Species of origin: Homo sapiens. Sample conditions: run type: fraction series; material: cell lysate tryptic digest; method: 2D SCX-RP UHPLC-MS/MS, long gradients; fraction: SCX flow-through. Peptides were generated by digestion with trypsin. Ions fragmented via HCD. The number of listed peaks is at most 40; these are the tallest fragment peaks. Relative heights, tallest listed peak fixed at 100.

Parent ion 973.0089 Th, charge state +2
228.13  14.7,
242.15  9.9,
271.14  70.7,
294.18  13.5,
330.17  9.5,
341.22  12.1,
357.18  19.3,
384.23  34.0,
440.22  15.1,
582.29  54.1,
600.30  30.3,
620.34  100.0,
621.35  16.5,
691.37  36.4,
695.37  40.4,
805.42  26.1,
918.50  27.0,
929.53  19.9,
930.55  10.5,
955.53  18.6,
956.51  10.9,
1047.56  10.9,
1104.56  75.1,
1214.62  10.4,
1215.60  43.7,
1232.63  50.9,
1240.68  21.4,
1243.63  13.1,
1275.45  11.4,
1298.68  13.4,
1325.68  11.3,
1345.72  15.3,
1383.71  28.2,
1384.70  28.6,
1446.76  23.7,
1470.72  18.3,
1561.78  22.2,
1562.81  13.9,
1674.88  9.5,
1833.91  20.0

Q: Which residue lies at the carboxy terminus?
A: Lysine, i.e. K.

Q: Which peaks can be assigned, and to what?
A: y2 +FK (294.18); y5 +PTQ (620.34); y6 +A (691.37); y7 +N (805.42); y8 +L (918.50); y9 +E (1047.56); y10 +G (1104.56); y11 +Q (1232.63); y12 +I (1345.72); y13 +T (1446.76); y14 +D (1561.78); y15 +L (1674.88); b2 +(+43.01)-VQ (271.14); b3 +L (384.23); b5 +DT (600.30); b12 (1325.68); y11-H2O (1214.62); y11-NH3 (1215.60); b5-H2O (582.29); b6-H2O (695.37); internal LN (228.13); internal QL (242.15); internal LDT (330.17); internal QLD (357.18)

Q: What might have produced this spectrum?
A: (+43.01)-VQLDTIQGELNAPTQFK
Assignment confidence: near certain
Other possibilities: -

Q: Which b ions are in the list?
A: b2, b3, b5 and b12.